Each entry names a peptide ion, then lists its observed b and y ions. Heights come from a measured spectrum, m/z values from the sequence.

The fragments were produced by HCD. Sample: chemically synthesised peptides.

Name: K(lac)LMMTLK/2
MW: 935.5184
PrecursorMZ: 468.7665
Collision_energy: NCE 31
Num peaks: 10
147.11 76 y1
260.20 34 y2
314.21 32 b2
361.24 22 y3
445.25 8 b3
492.29 22 y4
623.33 100 y5
677.34 7 b5
736.41 66 y6
790.42 1 b6

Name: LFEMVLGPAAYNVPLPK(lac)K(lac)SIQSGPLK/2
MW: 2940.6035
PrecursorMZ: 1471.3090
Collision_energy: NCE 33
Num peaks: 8
147.11 9 y1
390.20 43 b3
521.24 15 b4
620.31 14 b5
829.48 15 y8
1326.76 70 y11
1536.90 100 y13
1635.97 18 y14

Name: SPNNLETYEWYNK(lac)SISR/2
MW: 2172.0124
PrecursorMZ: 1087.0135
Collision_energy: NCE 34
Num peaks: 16
175.12 88 y1
185.09 23 b2
262.15 21 y2
299.14 12 b3
413.18 55 b4
462.27 30 y4
526.26 26 b5
662.38 23 y5
776.43 36 y6
939.49 45 y7
1125.57 100 y8
1254.61 76 y9
1417.67 70 y10
1518.72 88 y11
1647.76 80 y12
1760.85 21 y13

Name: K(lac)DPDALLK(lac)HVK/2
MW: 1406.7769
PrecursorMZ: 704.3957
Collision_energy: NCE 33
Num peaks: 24
147.11 12 y1
246.18 9 y2
316.15 46 b2
383.24 25 y3
405.27 1 y6(2+)
413.20 3 b3
440.78 4 y7(2+)
498.30 3 y8(2+)
528.23 2 b4
546.82 64 y9(2+)
583.36 28 y4
599.27 4 b5
604.34 4 y10(2+)
696.44 24 y5
712.35 4 b6
809.52 18 y6
825.44 4 b7
880.56 29 y7
995.59 20 y8
1025.55 2 b8
1092.64 100 y9
1162.61 2 b9
1207.67 11 y10
1261.68 2 b10